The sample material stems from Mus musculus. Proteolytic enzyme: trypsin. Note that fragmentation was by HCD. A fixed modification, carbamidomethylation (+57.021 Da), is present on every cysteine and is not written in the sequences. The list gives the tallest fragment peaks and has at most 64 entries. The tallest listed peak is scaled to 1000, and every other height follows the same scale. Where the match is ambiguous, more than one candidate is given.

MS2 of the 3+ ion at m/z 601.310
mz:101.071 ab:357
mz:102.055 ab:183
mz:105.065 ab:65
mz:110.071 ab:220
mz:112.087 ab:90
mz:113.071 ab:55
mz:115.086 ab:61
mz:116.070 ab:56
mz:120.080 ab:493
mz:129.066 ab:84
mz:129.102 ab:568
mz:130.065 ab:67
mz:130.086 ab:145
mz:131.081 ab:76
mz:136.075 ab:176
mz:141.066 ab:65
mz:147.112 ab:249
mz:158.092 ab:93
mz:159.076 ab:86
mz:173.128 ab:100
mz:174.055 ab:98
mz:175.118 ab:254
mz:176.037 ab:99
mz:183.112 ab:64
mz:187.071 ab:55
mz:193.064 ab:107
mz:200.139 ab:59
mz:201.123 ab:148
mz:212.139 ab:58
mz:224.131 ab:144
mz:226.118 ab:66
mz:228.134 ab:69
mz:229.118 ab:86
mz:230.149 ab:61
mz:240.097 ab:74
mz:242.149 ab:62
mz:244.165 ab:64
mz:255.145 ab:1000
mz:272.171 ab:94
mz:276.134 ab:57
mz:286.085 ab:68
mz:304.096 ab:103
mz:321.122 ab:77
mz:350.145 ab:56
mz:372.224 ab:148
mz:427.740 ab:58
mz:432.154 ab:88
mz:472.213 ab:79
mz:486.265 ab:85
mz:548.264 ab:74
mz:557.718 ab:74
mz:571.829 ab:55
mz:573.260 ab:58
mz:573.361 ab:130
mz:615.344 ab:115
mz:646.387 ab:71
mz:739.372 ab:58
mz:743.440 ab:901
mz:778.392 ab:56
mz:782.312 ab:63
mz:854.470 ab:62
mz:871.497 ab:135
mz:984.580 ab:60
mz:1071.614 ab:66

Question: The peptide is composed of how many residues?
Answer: 15 residues.

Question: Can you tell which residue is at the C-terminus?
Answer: Lysine, K.

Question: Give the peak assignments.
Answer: 147.112 -> y1 +K; 646.387 -> y5; 743.440 -> y6 +P; 372.224 -> y6²⁺; 871.497 -> y7 +Q; 984.580 -> y8 +L; 1071.614 -> y9 +S; 571.829 -> y10²⁺ +A; 176.037 -> b1 +[Formyl]-M[Oxidation]; 304.096 -> b2 +Q; 432.154 -> b3 +Q; 129.102 -> y1-H2O; 130.086 -> y1-NH3; 200.139 -> y3-NH3²⁺; 854.470 -> y7-NH3; 427.740 -> y7-NH3²⁺; 240.097 -> b2-CH4SO; 286.085 -> b2-H2O; 101.071 -> immonium Q; 102.055 -> immonium E; 112.087 -> immonium R-NH3

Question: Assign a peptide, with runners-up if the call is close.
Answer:
* [Formyl]-M[Oxidation]QQVEASLQPETLRK (prob. 90%)

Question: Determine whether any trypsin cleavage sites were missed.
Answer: Total missed: 1 (after R14).

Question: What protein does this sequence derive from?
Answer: Serine protease inhibitor A3C (Serpina3c, P29621), residues 282 to 296 (shared; other genes: 5).